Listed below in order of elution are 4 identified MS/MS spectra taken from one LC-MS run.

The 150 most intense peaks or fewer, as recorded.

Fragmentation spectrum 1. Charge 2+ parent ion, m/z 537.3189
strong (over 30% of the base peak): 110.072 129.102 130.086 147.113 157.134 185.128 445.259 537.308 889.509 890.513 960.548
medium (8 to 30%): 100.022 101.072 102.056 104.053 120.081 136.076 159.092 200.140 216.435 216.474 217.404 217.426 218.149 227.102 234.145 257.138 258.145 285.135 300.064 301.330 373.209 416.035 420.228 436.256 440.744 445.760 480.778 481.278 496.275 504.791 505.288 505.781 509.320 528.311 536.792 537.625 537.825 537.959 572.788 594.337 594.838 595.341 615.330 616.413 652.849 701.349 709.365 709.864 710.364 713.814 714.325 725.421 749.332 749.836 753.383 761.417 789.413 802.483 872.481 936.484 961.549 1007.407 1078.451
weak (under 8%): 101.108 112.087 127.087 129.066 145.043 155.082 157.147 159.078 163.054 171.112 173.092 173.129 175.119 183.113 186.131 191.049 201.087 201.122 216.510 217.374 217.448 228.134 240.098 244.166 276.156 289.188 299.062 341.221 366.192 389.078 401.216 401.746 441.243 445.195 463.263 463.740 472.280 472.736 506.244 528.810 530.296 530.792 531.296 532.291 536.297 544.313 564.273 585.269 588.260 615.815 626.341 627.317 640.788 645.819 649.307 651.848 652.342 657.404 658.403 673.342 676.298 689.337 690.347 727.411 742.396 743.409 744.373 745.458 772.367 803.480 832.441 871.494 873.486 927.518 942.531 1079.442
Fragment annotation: 101.108 = imm K, 102.056 = imm E, 112.087 = imm R-NH3, 129.102 = y1-H2O, 130.086 = y1-NH3, 147.113 = y1, 157.134 = a2, 185.128 = b2, 186.131 = b2 iso1, 234.145 = y2, 244.166 = a3, 401.746 = y7(2+), 436.256 = y8-H2O(2+), 445.259 = y8(2+), 445.760 = y8(2+) iso1, 480.778 = y9(2+), 481.278 = y9(2+) iso1, 528.311 = p-H2O(2+), 528.810 = p-H2O(2+) iso1, 616.413 = y5, 727.411 = b7, 745.458 = y6, 802.483 = y7, 803.480 = y7 iso1, 871.494 = y8-H2O, 872.481 = y8-NH3, 873.486 = y8-NH3 iso1, 889.509 = y8, 890.513 = y8 iso1, 927.518 = b9, 942.531 = y9-H2O, 960.548 = y9, 961.549 = y9 iso1
Peptide: LASGELRLSK
Estimated confidence: very high
Alternative assignments: nothing close
Looks chimeric with: HFVGM(ox)LPEK (2+), giving 276.156 = y2, 285.135 = b2, 373.209 = y3, 588.260 = b5, 690.347 = y6, 701.349 = b6, 789.413 = y7, 936.484 = y8

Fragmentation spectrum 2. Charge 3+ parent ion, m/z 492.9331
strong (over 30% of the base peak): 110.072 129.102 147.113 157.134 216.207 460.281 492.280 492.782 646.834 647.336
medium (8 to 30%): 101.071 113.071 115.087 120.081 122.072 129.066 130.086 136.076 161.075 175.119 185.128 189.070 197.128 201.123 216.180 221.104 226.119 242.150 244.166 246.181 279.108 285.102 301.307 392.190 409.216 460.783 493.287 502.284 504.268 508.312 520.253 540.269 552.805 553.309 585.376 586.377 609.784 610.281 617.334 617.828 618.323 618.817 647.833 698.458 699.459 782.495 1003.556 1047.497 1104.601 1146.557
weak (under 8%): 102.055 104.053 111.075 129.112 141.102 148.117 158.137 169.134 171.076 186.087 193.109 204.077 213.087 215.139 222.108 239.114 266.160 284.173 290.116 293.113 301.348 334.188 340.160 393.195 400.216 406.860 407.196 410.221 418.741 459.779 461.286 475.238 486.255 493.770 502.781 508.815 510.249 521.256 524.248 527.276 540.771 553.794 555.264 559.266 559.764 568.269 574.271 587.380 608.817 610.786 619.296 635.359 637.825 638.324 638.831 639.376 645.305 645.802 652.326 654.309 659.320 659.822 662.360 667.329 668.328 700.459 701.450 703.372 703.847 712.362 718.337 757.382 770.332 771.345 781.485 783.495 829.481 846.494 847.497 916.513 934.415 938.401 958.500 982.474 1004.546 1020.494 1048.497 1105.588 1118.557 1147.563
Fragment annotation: 101.071 = imm Q, 104.053 = imm M, 129.102 = y1-H2O, 129.112 = imm R, 130.086 = y1-NH3, 147.113 = y1, 148.117 = y1 iso1, 157.134 = a2, 158.137 = a2 iso1, 185.128 = b2, 242.150 = b3, 246.181 = y2, 290.116 = internal GMT, 502.284 = y9(2+), 502.781 = y9(2+) iso1, 524.248 = b10(2+), 552.805 = y10(2+), 553.309 = y10(2+) iso1, 618.323 = y11(2+), 637.825 = y12-H2O(2+), 638.324 = y12-NH3(2+), 638.831 = y12-NH3(2+) iso1, 646.834 = y12(2+), 647.336 = y12(2+) iso1, 647.833 = y12(2+) iso2, 703.372 = y13(2+), 829.481 = y7, 916.513 = y8, 1003.556 = y9, 1047.497 = b10, 1048.497 = b10 iso1, 1104.601 = y10
Peptide: ALGMTSSQDRALVK
Estimated confidence: very high
Alternative assignments: nothing close

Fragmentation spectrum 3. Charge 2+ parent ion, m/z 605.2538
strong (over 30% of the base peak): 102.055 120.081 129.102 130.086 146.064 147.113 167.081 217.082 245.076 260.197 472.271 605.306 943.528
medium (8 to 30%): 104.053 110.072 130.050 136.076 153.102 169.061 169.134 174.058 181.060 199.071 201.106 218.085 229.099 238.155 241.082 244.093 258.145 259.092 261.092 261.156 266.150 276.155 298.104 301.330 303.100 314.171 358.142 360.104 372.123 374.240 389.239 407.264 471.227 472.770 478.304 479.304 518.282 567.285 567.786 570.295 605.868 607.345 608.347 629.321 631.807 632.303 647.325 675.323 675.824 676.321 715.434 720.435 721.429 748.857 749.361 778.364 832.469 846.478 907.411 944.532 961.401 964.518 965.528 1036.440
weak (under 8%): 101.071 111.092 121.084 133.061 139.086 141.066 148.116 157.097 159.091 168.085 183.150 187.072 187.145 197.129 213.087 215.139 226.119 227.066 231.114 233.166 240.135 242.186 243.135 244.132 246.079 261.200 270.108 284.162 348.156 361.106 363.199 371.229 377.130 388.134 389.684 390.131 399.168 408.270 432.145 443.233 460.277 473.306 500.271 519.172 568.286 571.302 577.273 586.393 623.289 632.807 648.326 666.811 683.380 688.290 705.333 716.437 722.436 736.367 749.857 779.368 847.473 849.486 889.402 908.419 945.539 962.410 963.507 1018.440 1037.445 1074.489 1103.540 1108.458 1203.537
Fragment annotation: 102.055 = imm E, 104.053 = imm M, 129.102 = y1-H2O, 130.086 = y1-NH3, 146.064 = a1, 147.113 = y1, 148.116 = y1 iso1, 174.058 = b1, 242.186 = y2-H2O, 260.197 = y2, 261.200 = y2 iso1, 303.100 = b2, 371.229 = y3-H2O, 372.123 = internal EEM-H2O, 388.134 = internal EEE, 389.239 = y3, 389.684 = y6(2+), 390.131 = internal EEM, 432.145 = b3, 500.271 = y4-H2O, 518.282 = y4, 519.172 = internal EEME, 647.325 = y5, 648.326 = y5 iso1, 778.364 = y6, 779.368 = y6 iso1, 889.402 = y7-H2O, 907.411 = y7, 908.419 = y7 iso1, 1018.440 = y8-H2O, 1036.440 = y8, 1037.445 = y8 iso1
Peptide: (ac)-MEEMEEELK
Estimated confidence: very high
Alternative assignments: nothing close

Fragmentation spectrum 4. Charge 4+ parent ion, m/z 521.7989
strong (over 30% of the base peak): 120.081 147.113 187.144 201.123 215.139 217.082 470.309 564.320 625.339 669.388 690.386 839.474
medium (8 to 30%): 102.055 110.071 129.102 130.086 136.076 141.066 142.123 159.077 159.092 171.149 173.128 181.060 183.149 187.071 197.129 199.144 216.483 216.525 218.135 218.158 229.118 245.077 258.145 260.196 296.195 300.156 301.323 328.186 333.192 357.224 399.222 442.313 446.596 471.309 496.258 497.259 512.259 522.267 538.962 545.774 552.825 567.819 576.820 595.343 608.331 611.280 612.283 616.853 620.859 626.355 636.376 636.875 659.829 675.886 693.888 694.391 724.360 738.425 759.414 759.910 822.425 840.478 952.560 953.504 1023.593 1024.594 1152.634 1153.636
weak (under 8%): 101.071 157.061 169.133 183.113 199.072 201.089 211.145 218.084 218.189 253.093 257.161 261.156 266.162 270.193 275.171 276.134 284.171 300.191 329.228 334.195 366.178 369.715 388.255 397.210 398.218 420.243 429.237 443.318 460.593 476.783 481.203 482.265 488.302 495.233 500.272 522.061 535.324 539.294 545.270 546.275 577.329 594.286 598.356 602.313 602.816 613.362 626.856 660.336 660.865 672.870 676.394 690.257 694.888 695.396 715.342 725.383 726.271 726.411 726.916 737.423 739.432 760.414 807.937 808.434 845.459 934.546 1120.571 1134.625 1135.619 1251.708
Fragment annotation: 101.071 = imm Q, 102.055 = imm E, 120.081 = imm F, 129.102 = y1-H2O, 130.086 = y1-NH3, 147.113 = y1, 257.161 = y2-H2O, 258.145 = y2-NH3, 270.193 = b2, 275.171 = y2, 329.228 = a3, 357.224 = b3, 388.255 = y3, 442.313 = a4, 443.318 = a4 iso1, 470.309 = b4, 471.309 = b4 iso1, 535.324 = y4, 538.962 = y13(3+), 539.294 = y13(3+) iso1, 598.356 = b10(2+), 636.376 = y10(2+), 636.875 = y10(2+) iso1, 693.888 = y11(2+), 694.391 = y11(2+) iso1, 694.888 = y11(2+) iso2, 695.396 = p(3+), 759.414 = y12(2+), 759.910 = y12(2+) iso1, 760.414 = y12(2+) iso2, 807.937 = y13(2+), 808.434 = y13(2+) iso1
Peptide: RLSLPMDIRLPQEFLQK
Estimated confidence: very high
Alternative assignments: nothing close

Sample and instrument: Organism: Mus musculus. Recorded for this sample: strain: C57BL/10J; extract: SDS lysate, MED FASP LysC and trypsin digest. Protease used: trypsin. Precursors were fragmented using HCD; instrument: Q Exactive HF.